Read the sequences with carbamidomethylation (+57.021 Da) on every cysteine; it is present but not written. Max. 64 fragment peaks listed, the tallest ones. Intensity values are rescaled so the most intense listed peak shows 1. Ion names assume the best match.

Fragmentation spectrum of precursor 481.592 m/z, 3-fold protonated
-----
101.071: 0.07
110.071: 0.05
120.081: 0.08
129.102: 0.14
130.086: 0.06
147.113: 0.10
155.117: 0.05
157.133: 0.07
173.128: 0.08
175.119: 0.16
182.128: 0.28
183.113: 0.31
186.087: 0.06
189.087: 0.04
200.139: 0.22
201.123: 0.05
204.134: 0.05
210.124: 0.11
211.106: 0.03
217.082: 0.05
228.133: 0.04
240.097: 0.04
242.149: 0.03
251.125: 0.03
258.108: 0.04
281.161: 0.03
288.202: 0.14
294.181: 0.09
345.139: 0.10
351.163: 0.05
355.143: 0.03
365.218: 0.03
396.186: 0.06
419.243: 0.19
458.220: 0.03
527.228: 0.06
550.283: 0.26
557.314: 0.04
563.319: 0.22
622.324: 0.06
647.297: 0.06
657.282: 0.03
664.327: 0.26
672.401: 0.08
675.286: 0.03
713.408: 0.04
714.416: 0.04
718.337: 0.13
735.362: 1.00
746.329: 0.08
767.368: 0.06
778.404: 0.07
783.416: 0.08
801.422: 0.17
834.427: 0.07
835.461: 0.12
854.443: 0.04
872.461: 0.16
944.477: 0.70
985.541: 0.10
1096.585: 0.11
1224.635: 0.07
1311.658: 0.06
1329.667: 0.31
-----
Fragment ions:
147.11: y1 +K
294.18: y2 +F
365.22: y3 +A
183.11: y3^2+
563.32: y5 +PT
801.42: y7 +HT
872.46: y8 +A
985.54: y9 +L
1329.67: y12 +SEQ
201.12: b2 +LS
458.22: b4 +EQ
129.10: y1-H2O
130.09: y1-NH3
783.42: y7-H2O
854.44: y8-H2O
1096.59: y10-NH3
1224.64: y11-H2O
1311.66: y12-H2O
173.13: a2
345.14: int(SEQ)
101.07: imm Q
110.07: imm H
120.08: imm F
Suggested sequence: LSEQLAHTPTAFK
Chance of being right: 0.99
Mods: none | Intensity explained: 33% | Cleavages seen: 9 of 12 | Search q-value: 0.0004 | Observed mass: 1441.754 Da | Stretches of unproven order: E3-Q4, H7-T8, P9-T10

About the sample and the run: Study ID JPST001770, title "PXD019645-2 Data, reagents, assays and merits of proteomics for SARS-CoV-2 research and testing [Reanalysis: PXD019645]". The proteins had been digested by trypsin. Acquired on Orbitrap Fusion Lumos.